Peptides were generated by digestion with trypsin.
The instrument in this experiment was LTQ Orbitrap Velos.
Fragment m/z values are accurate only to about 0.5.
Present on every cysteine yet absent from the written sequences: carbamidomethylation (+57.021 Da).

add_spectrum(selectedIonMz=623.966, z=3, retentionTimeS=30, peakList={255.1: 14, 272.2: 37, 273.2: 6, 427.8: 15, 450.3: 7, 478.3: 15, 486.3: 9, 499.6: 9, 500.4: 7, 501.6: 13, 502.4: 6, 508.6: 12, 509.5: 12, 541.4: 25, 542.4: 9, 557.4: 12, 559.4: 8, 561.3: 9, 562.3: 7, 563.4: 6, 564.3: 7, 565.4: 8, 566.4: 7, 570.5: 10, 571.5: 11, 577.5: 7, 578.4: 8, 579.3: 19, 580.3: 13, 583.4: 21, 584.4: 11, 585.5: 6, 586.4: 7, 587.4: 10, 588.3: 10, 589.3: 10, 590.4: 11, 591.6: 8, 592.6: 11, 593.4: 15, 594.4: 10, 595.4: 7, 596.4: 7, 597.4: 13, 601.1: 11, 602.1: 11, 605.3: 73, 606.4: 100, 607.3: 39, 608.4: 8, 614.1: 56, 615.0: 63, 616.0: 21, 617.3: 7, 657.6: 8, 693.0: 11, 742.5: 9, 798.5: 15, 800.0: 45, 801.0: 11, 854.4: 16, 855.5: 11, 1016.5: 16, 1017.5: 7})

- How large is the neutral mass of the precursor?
  (m/z − 1.00728) × 3 = 1868.876 Da.

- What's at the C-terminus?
  That is arginine (R).

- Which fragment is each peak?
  {"y2-NH3": 255.1, "y2": 272.2, "y8^2+": 427.8, "y4": 486.3, "b10^2+ or y5": 557.4, "y11^2+": 564.3, "y12^2+": 615.0, "b12^2+": 657.6, "b13^2+": 693.0, "b14^2+": 742.5, "y15-H2O^2+": 798.5, "b15^2+": 800.0, "y8": 854.4, "y8 isotope": 855.5, "b9": 1016.5, "b9 isotope": 1017.5}

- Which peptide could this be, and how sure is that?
  KQEQQTGSEPAEAVDPR
How sure: 99%